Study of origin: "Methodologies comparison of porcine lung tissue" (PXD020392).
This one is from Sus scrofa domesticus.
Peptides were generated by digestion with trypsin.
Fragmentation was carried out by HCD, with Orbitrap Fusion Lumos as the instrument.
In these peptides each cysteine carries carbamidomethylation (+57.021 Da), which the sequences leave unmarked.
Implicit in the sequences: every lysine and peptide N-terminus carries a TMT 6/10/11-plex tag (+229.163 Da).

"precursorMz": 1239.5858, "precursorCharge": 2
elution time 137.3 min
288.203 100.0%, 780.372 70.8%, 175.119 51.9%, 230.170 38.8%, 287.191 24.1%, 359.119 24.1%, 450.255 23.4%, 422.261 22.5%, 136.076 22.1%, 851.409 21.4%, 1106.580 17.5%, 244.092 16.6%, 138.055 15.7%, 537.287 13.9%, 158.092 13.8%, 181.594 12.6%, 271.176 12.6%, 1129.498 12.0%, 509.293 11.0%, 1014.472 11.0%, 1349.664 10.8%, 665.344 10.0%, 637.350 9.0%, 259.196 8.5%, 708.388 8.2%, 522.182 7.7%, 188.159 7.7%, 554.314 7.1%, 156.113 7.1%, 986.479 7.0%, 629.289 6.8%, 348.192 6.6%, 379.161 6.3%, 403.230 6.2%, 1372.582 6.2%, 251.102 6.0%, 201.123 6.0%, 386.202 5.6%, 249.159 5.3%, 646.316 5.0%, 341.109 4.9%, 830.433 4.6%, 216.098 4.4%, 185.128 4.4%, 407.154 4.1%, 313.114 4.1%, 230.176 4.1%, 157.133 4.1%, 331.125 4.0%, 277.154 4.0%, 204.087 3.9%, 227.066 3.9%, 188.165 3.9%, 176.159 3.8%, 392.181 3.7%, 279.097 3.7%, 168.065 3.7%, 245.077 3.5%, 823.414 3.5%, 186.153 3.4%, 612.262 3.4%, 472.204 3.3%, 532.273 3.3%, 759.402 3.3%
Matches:
- GYSQDAYDGADYIALNEDLR (low, 50%)
- GYSQDAYDGADYLALNEDLR (low, 50%)
Ions assigned for the first candidate: 175.119: y(1) | 288.203: y(2) | 403.230: y(3) | 532.273: y(4) | 646.316: y(5) | 759.402: y(6) | 830.433: y(7) | 1106.580: y(9) | 1349.664: y(12) | 287.191: b(1) | 450.255: b(2) | 537.287: b(3) | 665.344: b(4) | 780.372: b(5) | 851.409: b(6) | 1014.472: b(7) | 1129.498: b(8) | 1372.582: b(11) | 158.092: y(1)-NH3 | 271.176: y(2)-NH3 | 386.202: y(3)-NH3 | 629.289: y(5)-NH3 | 259.196: a(1) | 422.261: a(2) | 509.293: a(3) | 637.350: a(4) | 823.414: a(6) | 986.479: a(7) | 157.133: IA-CO internal | 185.128: IA internal | 216.098: SQ internal | 227.066: ED-H2O internal | 244.092: QD internal | 245.077: ED internal | 249.159: YI-CO internal | 251.102: YS internal | 277.154: YI internal | 279.097: YD internal | 313.114: SQD-H2O internal | 331.125: SQD internal | 341.109: NED-H2O internal | 348.192: YIA internal | 359.119: NED internal | 379.161: YSQ internal | 392.181: DYI internal | 407.154: AYDG internal | 472.204: LNED internal | 136.076: Y immonium | 230.170: tag ion